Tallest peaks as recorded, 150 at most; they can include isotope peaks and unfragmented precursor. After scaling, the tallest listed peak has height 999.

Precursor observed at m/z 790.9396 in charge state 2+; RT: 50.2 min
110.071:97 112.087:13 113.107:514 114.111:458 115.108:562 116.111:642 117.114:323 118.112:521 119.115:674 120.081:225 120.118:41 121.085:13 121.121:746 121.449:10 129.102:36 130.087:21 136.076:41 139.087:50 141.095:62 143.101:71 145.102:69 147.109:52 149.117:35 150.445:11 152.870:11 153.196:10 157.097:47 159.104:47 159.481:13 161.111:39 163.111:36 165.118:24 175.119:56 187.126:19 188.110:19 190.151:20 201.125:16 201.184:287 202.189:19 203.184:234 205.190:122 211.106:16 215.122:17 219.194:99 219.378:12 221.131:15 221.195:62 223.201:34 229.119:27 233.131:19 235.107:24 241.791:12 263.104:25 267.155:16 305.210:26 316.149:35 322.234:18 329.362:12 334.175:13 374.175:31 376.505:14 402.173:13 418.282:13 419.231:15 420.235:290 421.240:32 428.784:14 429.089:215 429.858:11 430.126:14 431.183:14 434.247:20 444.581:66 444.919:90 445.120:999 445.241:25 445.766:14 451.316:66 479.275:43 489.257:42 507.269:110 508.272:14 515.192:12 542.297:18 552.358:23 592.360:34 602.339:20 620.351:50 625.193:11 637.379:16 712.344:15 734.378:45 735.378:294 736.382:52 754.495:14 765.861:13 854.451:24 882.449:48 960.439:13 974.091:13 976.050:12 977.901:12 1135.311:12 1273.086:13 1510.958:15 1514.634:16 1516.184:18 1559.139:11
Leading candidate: (+304.21)-DSLDFFTK(+304.21) [almost certain]
Error: -3.8 ppm
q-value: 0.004
From protein: Guanine nucleotide-binding protein-like 3 (Gnl3, Q811S9)
Residues: 355-362
Peaks accounted for: y1+ at 451.316; y2+ at 552.358; b1+ at 420.235; b2+ at 507.269; b3+ at 620.351; b4+ at 735.378; b5+ at 882.449; b2-H2O+ at 489.257; b3-H2O+ at 602.339; a2+ at 479.275; a3+ at 592.360; a5+ at 854.451; internal SLD at 316.149; whole tag at 305.210; reporter ion at 113.107; reporter ion at 114.111; reporter ion at 115.108; reporter ion at 116.111; reporter ion at 117.114; reporter ion at 118.112; reporter ion at 119.115; reporter ion at 120.118; reporter ion at 121.121; b1+ isotope at 421.240; b2+ isotope at 508.272; b4+ isotope at 736.382

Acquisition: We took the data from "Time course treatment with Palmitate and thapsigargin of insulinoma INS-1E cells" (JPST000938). Sample: Rattus rattus. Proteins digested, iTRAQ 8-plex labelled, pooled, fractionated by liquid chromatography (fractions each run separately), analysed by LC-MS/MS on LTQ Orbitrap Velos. Recorded for this sample: material: INS-1E insulinoma cells; strain: INS-1E. The digestion used trypsin. Instrument: LTQ Orbitrap Velos; fragmentation: HCD.